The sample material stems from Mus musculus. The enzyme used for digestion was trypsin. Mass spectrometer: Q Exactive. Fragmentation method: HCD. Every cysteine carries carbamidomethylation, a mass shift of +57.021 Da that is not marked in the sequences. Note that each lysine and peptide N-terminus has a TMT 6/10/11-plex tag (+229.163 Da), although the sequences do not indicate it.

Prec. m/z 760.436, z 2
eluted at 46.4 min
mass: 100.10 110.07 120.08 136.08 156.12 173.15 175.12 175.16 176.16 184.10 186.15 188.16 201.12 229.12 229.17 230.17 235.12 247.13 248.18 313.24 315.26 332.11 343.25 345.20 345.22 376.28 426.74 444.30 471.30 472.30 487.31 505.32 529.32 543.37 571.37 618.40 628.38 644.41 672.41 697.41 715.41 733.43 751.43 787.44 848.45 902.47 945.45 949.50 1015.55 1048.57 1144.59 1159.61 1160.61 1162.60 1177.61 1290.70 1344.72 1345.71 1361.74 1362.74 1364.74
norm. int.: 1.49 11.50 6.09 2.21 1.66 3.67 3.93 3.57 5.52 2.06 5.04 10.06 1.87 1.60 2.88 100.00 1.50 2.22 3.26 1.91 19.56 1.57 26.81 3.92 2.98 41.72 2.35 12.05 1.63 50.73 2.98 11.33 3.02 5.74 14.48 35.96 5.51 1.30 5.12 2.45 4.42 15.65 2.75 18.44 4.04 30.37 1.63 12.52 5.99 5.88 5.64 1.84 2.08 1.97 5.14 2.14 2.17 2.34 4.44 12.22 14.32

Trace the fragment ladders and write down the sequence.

The 2+ precursor at m/z 760.436 corresponds to a neutral mass of 1518.857 Da.

Reading the y ions from the C-terminus, with water plus a proton (19.018) as the start:
y1 376.28: +357.26 = K(+229.16)
y2 505.32: +129.04 = E
y3 618.40: +113.08 = L/I
y4 733.43: +115.03 = D
y5 848.45: +115.02 = D
y6 949.50: +101.05 = T
y7 1048.57: +99.07 = V
y8 1177.61: +129.04 = E
The last y ion falls 342.25 short of MH+, which corresponds to L/I with the terminal +229.16

For the b series, read from the N-terminus and start from a proton (1.007):
b1 343.25: +342.24 = L/I with the terminal +229.16
b2 472.30: +129.05 = E
b3 571.37: +99.07 = V
b4 672.41: +101.04 = T
b5 787.44: +115.03 = D
b6 902.47: +115.03 = D
b7 1015.55: +113.08 = L/I
b8 1144.59: +129.04 = E
From the last b ion to the whole peptide (MH+, less water): 357.26 = K(+229.16)

With a calculated mass of 1518.855 Da, LEVTDDLEK is the matched peptide. Note that the steps do not separate L from I.

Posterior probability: 0.99
Peak identities:
mz,ion
201.12,internal VT
229.12,internal EV
230.17,whole tag
315.26,a1
332.11,internal TDD
343.25,b1
376.28,y1
444.30,a2
472.30,b2
487.31,y2-H2O
505.32,y2
543.37,a3
571.37,b3
618.40,y3
644.41,a4
672.41,b4
715.41,y4-H2O
733.43,y4
751.43,precursor-H2O++
787.44,b5
848.45,y5
902.47,b6
949.50,y6
1015.55,b7
1048.57,y7
1144.59,b8
1159.61,y8-H2O
1160.61,y8-H2O 13C
1177.61,y8